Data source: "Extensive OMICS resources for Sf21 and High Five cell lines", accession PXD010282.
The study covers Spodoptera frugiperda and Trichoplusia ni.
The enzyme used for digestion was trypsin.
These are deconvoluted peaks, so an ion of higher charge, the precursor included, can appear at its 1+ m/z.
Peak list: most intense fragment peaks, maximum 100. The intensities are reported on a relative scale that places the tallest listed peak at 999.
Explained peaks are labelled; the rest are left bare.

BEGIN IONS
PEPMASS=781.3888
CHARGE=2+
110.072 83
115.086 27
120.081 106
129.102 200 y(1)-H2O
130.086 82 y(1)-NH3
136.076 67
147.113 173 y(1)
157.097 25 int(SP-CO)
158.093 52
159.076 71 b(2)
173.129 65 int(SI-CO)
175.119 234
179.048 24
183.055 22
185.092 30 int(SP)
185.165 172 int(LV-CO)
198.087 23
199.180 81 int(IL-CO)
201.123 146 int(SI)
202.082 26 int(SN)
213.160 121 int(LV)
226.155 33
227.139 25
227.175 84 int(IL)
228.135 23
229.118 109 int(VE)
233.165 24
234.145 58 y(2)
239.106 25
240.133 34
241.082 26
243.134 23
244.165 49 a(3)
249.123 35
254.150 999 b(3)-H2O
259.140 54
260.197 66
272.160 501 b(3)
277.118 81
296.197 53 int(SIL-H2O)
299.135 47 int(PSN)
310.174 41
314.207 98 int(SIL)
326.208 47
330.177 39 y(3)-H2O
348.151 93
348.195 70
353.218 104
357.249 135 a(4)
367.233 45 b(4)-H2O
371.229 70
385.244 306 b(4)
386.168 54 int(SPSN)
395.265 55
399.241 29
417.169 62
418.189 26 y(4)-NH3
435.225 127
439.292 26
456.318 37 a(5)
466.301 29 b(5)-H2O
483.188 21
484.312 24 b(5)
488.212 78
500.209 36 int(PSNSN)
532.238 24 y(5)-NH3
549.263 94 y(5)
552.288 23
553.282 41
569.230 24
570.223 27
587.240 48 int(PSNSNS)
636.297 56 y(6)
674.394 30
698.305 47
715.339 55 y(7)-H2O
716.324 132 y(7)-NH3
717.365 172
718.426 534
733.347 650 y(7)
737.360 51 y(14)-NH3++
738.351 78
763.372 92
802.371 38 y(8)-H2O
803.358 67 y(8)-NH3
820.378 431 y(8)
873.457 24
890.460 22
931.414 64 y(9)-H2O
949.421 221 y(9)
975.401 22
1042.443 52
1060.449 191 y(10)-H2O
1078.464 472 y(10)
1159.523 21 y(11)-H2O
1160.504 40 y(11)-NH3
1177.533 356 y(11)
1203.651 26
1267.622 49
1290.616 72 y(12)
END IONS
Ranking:
1. ASILVEESPSNSNSK (99%)
Formula: C64H108N18O27; Theoretical neutral mass: 1560.7631 Da; Precursor mass error: -0.1 ppm; Backbone bonds with an ion: 11 of 14; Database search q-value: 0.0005; From protein: SFRICE_013706 (LOC118281766, A0A2H1W735); Residues: 87-101; Protein's organism: Spodoptera frugiperda; Neutral mass: 1560.763 Da